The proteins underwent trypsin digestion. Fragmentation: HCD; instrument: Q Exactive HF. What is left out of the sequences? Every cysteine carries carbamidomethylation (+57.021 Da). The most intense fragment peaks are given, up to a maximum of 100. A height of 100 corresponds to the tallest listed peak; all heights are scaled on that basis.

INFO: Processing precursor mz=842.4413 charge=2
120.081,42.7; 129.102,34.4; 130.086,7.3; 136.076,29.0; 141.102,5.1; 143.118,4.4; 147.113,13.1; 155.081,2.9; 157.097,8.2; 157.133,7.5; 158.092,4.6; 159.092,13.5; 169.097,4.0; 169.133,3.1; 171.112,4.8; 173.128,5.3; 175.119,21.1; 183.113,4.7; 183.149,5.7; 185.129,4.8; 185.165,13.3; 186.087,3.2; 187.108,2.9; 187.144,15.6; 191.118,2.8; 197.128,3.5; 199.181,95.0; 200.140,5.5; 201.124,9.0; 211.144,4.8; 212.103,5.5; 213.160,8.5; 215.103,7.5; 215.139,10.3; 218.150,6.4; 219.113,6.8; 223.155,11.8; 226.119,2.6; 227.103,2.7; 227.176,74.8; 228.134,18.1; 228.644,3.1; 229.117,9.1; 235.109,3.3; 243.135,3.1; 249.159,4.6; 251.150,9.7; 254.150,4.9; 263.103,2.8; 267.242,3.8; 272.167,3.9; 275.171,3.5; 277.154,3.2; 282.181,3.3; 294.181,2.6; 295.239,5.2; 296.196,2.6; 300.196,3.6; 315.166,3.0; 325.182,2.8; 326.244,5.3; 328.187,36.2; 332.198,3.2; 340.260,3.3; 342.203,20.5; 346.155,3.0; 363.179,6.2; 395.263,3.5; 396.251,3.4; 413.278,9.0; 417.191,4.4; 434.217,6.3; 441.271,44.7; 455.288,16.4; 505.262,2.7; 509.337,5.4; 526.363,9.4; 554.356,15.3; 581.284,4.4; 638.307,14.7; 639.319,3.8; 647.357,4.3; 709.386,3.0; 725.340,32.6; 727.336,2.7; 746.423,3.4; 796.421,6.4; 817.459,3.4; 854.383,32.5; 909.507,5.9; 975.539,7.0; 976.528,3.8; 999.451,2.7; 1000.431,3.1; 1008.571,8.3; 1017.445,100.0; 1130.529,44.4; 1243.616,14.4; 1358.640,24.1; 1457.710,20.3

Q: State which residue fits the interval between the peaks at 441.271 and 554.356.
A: The spacing of 113.085 matches leucine or isoleucine (L/I), whose residue mass is 113.084.

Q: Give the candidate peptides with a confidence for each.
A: LIVDLIYESGFAGMR
Estimated confidence: confident
Competing matches: none

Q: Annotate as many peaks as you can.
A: immonium F at 120.081, immonium Y at 136.076, y_1-NH3 at 158.092, y_1 at 175.119, int. IV-CO at 185.165, int. VD-CO at 187.108, int. FA-CO at 191.118, a_2 at 199.181, int. DL-CO at 201.124, int. IV at 213.160, int. VD at 215.103, int. FA at 219.113, b_2 at 227.176, int. DL at 229.117, int. IY-CO at 249.159, int. IY at 277.154, b_3 at 326.244, int. IVD at 328.187, int. DLI at 342.203, y_3-NH3 at 346.155, y_3 at 363.179, a_4 at 413.278, y_4-NH3 at 417.191, y_4 at 434.217, b_4 at 441.271, int. DLIY at 505.262, a_5 at 526.363, b_5 at 554.356, y_5 at 581.284, y_6 at 638.307, y_7 at 725.340, y_8 at 854.383, y_9 at 1017.445, y_10 at 1130.529, y_11 at 1243.616, y_12 at 1358.640, y_13 at 1457.710
Probable co-eluting peptide: TLFSNIVLSGGSTLFK (2+, m/z 842.47): y_1 at 147.113, b_2 at 215.139, y_2 at 294.181, y_7 at 709.386, y_8 at 796.421, y_9 at 909.507, y_10 at 1008.571